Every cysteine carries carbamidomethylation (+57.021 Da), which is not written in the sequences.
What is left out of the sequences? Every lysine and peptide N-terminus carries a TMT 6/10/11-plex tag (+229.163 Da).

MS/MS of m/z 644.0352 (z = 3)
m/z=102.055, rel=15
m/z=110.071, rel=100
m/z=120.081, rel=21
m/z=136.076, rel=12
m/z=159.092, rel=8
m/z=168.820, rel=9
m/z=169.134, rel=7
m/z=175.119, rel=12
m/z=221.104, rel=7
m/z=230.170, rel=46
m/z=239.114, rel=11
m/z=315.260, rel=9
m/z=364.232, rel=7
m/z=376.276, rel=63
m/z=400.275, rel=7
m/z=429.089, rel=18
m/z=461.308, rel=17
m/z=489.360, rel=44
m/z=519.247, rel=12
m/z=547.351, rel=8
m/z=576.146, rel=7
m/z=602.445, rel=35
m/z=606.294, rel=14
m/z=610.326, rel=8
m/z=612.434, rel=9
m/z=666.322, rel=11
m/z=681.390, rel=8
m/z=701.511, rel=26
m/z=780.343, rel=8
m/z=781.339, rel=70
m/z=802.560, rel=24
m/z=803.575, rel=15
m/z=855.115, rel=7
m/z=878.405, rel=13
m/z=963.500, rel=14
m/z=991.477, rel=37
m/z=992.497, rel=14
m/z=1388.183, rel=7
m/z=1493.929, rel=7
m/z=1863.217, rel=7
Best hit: CEFDPLHTVLLK, 99%
Molecular formula: C83[13C]8H146N18[15N]2O23S; Error: +2.0 ppm; Share of listed intensity explained: 70%; Cleavages seen: 8 of 11; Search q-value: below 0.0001
Labelled peaks:
  376.276 y1
  489.360 y2
  602.445 y3
  701.511 y4
  802.560 y5
  519.247 b2
  781.339 b4
  991.477 b6
  461.308 y6-H2O++
  606.294 b8-H2O++
  221.104 int. HT-H2O
  239.114 int. HT
  102.055 Imm-E
  110.071 Imm-H
  120.081 Imm-F
  230.170 cleaved tag

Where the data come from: Sample species: Rattus norvegicus. Sample conditions: strain: INS-1E; material: cell lysate; medium: Krebs-Ringer bicarbonate HEPES buffer; multiplexed conditions: high glucose 16.7 mM and low glucose 2.5 mM at 5, 30 and 60 min. Digest: trypsin. Instrument used: LTQ Orbitrap Elite.